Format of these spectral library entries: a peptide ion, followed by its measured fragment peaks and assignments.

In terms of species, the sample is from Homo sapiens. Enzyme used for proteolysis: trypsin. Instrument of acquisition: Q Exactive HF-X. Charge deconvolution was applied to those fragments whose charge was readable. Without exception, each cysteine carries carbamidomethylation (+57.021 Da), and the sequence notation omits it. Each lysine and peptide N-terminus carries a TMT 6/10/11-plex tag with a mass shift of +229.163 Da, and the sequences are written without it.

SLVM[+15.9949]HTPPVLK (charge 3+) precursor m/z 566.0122
101.071 ... 5 / 102.055 ... 6 / 110.072 ... 40 H immonium / 112.087 ... 5 / 120.081 ... 28
136.076 ... 18 / 155.082 ... 5 / 155.126 ... 4 / 156.124 ... 4 / 158.093 ... 6
158.137 ... 4 / 169.134 ... 8 / 173.150 ... 7 / 175.119 ... 24 / 175.157 ... 4
176.160 ... 4 / 186.153 ... 4 / 188.160 ... 5 / 195.113 ... 3 / 197.129 ... 6
220.658 ... 6 / 230.171 ... 100 intact tag / 232.141 ... 11 / 248.181 ... 12 / 262.152 ... 24
283.141 ... 4 / 315.260 ... 9 / 317.203 ... 4 b1 / 343.256 ... 46 / 343.747 ... 4
358.230 ... 4 / 376.277 ... 41 y1 / 386.260 ... 5 / 390.202 ... 6 / 391.772 ... 6 y5++
403.252 ... 4 / 422.242 ... 8 / 430.288 ... 12 b2 / 440.310 ... 4 / 463.309 ... 8
489.270 ... 5 / 489.361 ... 23 y2 / 501.361 ... 5 a3 / 529.356 ... 21 b3 / 588.430 ... 10 y3
612.394 ... 15 b4-CH4SO / 620.399 ... 4 / 650.446 ... 5 / 674.351 ... 8 / 676.391 ... 14 b4
682.345 ... 3 / 685.483 ... 23 y4 / 782.536 ... 6 y5 / 783.540 ... 16 / 785.456 ... 5
787.435 ... 7 / 850.501 ... 4 b6-CH4SO / 902.547 ... 6 / 1131.697 ... 14 / 1131.747 ... 15
1157.631 ... 7 / 1214.655 ... 9 / 1400.739 ... 4 / 1496.788 ... 5
Confidence: confident, 99%